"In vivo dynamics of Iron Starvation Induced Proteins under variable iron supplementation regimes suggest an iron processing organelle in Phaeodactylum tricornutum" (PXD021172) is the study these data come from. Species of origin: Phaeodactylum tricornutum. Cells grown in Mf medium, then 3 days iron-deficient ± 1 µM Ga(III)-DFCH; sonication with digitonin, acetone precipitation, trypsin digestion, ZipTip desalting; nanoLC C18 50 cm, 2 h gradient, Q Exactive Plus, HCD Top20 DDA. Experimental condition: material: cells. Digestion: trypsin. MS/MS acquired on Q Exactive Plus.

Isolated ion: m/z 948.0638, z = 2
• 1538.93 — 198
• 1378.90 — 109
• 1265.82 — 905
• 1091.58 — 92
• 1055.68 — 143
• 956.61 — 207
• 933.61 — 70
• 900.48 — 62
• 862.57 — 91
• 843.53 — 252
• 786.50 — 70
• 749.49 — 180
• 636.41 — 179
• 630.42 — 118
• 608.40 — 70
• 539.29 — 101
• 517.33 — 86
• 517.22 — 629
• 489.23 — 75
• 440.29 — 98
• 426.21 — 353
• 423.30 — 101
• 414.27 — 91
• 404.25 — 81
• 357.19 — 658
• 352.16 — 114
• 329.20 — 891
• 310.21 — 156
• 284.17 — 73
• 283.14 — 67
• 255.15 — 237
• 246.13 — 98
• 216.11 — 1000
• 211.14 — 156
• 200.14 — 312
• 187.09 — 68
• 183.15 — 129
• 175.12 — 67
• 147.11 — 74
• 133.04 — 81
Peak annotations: {"imm. C(cam)": 133.04, "y1+": 147.11, "internal LP-CO": 183.15, "internal LP": 211.14, "a1+": 216.11, "internal PIV": 310.21, "a2+": 329.20, "b2+": 357.19, "y4+": 404.25, "internal LPIV": 423.30, "a3+": 489.23, "b3+": 517.22, "y5+": 517.33, "y6+": 630.42, "y8+": 786.50, "y9+": 843.53, "y10+": 956.61, "y11+": 1055.68, "y13+": 1265.82, "y14+": 1378.90, "y15+": 1538.93}
First choice: (cam)-WLC(cam)LPIVIGGVILASVK, probability 70%
Observed mass: 1894.113 Da